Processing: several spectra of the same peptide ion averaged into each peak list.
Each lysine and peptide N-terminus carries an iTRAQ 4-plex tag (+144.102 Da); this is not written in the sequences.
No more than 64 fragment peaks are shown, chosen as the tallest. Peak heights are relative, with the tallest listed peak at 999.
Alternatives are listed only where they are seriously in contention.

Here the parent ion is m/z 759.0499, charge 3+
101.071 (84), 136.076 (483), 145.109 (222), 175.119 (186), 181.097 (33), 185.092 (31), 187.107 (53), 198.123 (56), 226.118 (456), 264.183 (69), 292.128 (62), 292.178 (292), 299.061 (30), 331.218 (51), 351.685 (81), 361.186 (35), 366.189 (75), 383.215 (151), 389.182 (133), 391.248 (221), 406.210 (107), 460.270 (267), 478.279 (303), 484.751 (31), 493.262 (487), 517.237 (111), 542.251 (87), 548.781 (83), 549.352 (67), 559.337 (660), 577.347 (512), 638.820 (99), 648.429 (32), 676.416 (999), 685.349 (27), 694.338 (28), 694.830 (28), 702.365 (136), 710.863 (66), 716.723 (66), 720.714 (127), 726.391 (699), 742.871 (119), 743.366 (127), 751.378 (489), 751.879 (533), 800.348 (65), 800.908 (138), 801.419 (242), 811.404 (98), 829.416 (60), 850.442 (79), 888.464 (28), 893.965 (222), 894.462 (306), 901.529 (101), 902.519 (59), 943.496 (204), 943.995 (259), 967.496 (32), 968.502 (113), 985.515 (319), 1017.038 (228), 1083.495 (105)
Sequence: FVSVVPQYQPSVSSAGS[Phospho]RR [low, 60%] / FVSVVPQYQPSVSS[Phospho]AGSRR [very low, 25%] / FVSVVPQYQPSVS[Phospho]SAGSRR [very low, 15%]
The doubt is over which residue is modified.
Source protein: Raftlin (Rftn1, Q6A0D4) | Position in protein: 158-176
Fragment ions under the best match:
imm(Q): 101.071
imm(Y): 136.076
cleaved tag: 145.109
y1: 175.119
internal PS: 185.092
internal VS: 187.107
internal PQ-CO: 198.123
internal PQ: 226.118
a1: 264.183
internal QY: 292.128
b1: 292.178
y2: 331.218
y7-H3PO4++: 351.685
internal PQY: 389.182
b2: 391.248
b3-H2O: 460.270
b3: 478.279
y10-H3PO4++: 493.262
internal PQYQ: 517.237
y10++: 542.251
a4: 549.352
b4-H2O: 559.337
b4: 577.347
y12-H3PO4++: 638.820
a5: 648.429
b5: 676.416
y7-H3PO4: 702.365
parent-H3PO4+++: 726.391
y14-H3PO4++: 751.378
y14-H3PO4++ M+1: 751.879
y7: 800.348
y15-H3PO4++: 800.908
y15-H3PO4++ M+1: 801.419
y16-H3PO4++: 850.442
y9-H3PO4: 888.464
y17-H3PO4++: 893.965
y17-H3PO4++ M+1: 894.462
b7: 901.529
b7 M+1: 902.519
y18-H3PO4++: 943.496
y18-H3PO4++ M+1: 943.995
y10-H3PO4: 985.515
y10: 1083.495

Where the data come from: The biological material was derived from Mus musculus. How were the ions fragmented? By HCD.